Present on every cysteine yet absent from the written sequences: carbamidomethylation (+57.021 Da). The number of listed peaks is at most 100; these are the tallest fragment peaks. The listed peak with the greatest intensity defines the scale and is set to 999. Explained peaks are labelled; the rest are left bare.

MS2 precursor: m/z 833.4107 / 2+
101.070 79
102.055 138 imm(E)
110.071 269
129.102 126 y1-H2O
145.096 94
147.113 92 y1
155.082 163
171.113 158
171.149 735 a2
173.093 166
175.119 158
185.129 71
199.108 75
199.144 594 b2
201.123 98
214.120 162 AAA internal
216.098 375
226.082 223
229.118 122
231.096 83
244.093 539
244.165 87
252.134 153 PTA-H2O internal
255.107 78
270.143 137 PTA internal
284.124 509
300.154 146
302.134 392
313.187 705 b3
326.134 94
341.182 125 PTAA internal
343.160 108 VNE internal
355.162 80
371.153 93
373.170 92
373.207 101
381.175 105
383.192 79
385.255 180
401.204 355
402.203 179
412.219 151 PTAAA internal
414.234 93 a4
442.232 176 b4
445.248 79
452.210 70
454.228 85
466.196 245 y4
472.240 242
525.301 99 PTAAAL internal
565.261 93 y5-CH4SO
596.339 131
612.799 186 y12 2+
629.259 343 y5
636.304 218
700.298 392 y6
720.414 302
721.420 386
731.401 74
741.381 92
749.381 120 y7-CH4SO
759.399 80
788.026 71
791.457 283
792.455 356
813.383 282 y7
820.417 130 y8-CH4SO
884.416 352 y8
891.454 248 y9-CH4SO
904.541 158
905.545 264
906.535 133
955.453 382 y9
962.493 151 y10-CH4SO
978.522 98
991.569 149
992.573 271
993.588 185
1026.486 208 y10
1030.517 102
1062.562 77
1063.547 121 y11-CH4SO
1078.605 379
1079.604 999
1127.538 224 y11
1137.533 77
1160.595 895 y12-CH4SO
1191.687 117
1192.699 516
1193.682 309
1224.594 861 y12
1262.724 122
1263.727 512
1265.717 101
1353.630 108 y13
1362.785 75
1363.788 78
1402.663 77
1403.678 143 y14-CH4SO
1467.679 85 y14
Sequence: VVNEPTAAALAYGM[Oxidation]DK [99%]
Modified residues: oxidation on M14
Monoisotopic mass: 1664.8080 Da
Error: -0.7 ppm
Intensity explained: 42%
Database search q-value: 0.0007
Observed mass: 1664.807 Da

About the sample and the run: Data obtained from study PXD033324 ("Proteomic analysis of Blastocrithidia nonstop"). Sample conditions: organism: Blastocrithidia nonstop; strain: p57; material: cells; extract: tryptic peptides (FASP). The proteins underwent trypsin digestion. Instrument and fragmentation method: LTQ Orbitrap Elite, HCD.